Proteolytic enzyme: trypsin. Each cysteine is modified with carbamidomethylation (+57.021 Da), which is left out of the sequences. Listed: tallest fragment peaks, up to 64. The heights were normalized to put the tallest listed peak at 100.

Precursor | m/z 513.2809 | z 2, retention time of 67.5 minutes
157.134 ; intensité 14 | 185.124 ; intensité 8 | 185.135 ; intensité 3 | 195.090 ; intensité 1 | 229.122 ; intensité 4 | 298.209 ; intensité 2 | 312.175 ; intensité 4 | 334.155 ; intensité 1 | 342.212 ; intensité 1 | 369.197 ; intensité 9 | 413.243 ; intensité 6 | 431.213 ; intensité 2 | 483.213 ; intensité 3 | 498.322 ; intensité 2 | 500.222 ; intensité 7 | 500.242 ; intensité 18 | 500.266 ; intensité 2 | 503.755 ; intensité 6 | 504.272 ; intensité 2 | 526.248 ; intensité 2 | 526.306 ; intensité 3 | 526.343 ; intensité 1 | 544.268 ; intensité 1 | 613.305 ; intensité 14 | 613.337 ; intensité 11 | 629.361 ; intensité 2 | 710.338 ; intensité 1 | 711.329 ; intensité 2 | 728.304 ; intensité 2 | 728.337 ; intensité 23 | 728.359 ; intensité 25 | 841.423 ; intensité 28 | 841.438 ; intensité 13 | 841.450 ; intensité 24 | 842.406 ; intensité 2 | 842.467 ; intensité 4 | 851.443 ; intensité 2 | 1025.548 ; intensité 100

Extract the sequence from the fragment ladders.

The 2+ precursor at m/z 513.2809 corresponds to a neutral mass of 1024.547 Da.

y fragments, read from the C-terminus, starting with one water and one proton (19.018):
y2 312.175: +293.157 = tentatively H + R, order unknown
y3 369.197: +57.022 = G
y4 500.242: +131.045 = M
y6 728.359: +228.117 = tentatively D + L/I, or E + V, order unknown
y7 841.438: +113.079 = L/I
From the final y ion to the whole peptide (MH+): 184.12 = tentatively A + L/I, order unknown

b ladder as read from the N-terminus, with a proton (1.007) as the base:
b? 298.209: +297.202 = a gap that this step does not resolve
b? 413.243: +115.034 = D
b? 851.443: +438.200 = a gap that this step does not resolve
How far from the last b ion to MH+ minus water? 156.10 = R

Across the two ladders, b 413.243 to the complement of y 500.242: 113.08 = L/I
Across the two ladders, b 851.443 to the complement of y 312.175: 137.06 = H

Putting the steps together: [184.12]LDLMGHR. This is not a full sequence. Leu and Ile weigh the same, so both are written L.

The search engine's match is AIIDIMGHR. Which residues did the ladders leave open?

Gap 184.12 -> AI (184.121)
Peptide mass: 1024.549 Da (calculated).

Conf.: 0.99
Identified fragments: [(312.175, "y2"), (369.197, "y3"), (500.242, "y4"), (728.359, "y6"), (841.438, "y7"), (298.209, "b3"), (413.243, "b4"), (851.443, "b8"), (483.213, "y4-NH3"), (710.338, "y6-H2O"), (711.329, "y6-NH3"), (157.134, "a2"), (504.272, "p-H2O++")]